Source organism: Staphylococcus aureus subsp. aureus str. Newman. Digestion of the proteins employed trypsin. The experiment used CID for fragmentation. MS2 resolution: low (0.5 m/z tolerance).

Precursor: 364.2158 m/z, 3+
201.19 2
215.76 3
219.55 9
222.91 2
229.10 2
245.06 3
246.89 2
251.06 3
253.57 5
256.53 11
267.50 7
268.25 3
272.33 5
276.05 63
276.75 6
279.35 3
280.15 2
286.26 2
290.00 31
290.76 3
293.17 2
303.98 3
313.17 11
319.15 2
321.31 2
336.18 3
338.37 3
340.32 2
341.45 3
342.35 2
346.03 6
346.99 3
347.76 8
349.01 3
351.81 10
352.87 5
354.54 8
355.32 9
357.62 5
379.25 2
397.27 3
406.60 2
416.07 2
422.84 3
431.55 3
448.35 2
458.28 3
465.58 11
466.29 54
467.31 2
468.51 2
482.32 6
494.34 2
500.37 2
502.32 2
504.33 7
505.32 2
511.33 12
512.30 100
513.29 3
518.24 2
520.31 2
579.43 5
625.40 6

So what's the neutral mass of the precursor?
The calculation (m/z − 1.00728) × 3 returns 1089.626 Da.

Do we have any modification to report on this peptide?
Yes, a heavy SILAC label on K2 and a heavy SILAC label on K9.

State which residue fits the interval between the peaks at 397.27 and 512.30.
Between the peaks lies a gap of 115.03, matching aspartate (D), for which the residue mass is 115.03.

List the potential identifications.
SK[Label:13C(6)15N(2)]EIIDELK[Label:13C(6)15N(2)] (99%)

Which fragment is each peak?
256.53 y4++, 268.25 y2+, 290.00 b5++, 313.17 y5++, 336.18 b3-NH3+, 347.76 b6++, 397.27 y3+, 466.29 b4+, 467.31 b4+ iso1, 512.30 y4+, 513.29 y4+ iso1, 579.43 b5+, 625.40 y5+

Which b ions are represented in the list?
b4, b5 and b6.